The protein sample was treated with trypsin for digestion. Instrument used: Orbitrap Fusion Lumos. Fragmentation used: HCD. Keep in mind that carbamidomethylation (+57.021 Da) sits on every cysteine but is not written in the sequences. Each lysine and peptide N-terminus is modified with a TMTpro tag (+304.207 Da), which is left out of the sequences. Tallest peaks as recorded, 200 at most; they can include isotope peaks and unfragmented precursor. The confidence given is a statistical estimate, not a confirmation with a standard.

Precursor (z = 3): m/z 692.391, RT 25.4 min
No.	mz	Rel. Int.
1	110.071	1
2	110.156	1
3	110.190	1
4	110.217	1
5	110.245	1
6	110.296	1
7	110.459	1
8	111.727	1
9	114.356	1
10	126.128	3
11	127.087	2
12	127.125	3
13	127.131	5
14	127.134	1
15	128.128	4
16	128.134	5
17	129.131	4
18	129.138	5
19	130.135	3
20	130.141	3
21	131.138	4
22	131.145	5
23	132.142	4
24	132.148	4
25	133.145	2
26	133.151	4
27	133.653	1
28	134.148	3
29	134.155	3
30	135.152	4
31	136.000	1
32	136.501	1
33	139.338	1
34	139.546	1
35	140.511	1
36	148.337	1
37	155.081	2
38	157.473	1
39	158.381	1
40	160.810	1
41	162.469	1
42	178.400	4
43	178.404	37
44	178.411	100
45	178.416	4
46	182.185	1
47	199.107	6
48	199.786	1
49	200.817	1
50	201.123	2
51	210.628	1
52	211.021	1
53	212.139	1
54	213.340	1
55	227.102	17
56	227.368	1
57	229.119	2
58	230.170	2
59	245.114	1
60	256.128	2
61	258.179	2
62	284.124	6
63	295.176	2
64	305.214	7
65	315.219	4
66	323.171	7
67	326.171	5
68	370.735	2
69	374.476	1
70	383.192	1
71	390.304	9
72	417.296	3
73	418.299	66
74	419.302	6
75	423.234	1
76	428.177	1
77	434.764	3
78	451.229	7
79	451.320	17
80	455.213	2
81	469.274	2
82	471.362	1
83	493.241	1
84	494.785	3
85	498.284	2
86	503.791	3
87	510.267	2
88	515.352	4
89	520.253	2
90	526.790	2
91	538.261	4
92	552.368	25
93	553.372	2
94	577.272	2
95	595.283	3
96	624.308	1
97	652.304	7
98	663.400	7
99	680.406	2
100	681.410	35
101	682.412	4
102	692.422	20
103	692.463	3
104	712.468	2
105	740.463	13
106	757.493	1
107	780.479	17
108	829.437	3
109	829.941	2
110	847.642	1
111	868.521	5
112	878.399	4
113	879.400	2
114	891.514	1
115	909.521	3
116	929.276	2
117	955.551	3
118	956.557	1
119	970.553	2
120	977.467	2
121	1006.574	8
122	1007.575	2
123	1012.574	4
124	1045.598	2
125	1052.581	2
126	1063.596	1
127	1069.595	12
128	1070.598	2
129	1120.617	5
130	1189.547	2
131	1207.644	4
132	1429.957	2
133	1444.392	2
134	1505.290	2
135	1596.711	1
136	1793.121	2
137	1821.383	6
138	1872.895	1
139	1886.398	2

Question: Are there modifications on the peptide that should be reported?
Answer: No, nothing to report.

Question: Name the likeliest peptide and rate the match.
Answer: LPPQQSGGPEVETK
Match confidence: very strong

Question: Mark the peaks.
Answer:
ion	m/z
b1	418.30
y3	681.41
y2	552.37
internal-PE	227.10
y1	451.32
y4	780.48
b4	740.46
b8	1069.60
a1	390.30
y6	1006.57
intact tag	305.21
y3-H2O	663.40
internal-PPQ	323.17
internal-PPQQ	451.23
internal-PE-CO	199.11
internal-GPE	284.12
b1 iso1	419.30
reporter	127.13
y8	1120.62
b5	868.52
reporter	128.13
internal-PEV	326.17
reporter	129.14
reporter	131.15
b2	515.35
reporter	129.13
reporter	135.15
reporter	133.15
internal-PPQQS	538.26
b7	1012.57
y3 iso1	682.41
reporter	131.14
reporter	128.13
reporter	132.15
reporter	132.14
y9	1207.64
y5	909.52
b6	955.55
reporter	126.13
y6^2+	503.79
reporter	130.14
reporter	130.14
reporter	127.13
y13^2+	829.44
reporter	134.15
reporter	134.16
internal-PPQQSG	595.28
y6-H2O^2+	494.79
internal-GP-CO	127.09
internal-EV	229.12
internal-PEVE	455.21
reporter	133.15
internal-EV-CO	201.12
y6 iso1	1007.58
y13^2+ iso1	829.94
internal-GP	155.08
y2 iso1	553.37
b8 iso1	1070.60
a4	712.47
y7	1063.60
y5-H2O	891.51
internal-GPEV	383.19
b6 iso1	956.56
reporter	127.13

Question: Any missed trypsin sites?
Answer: No.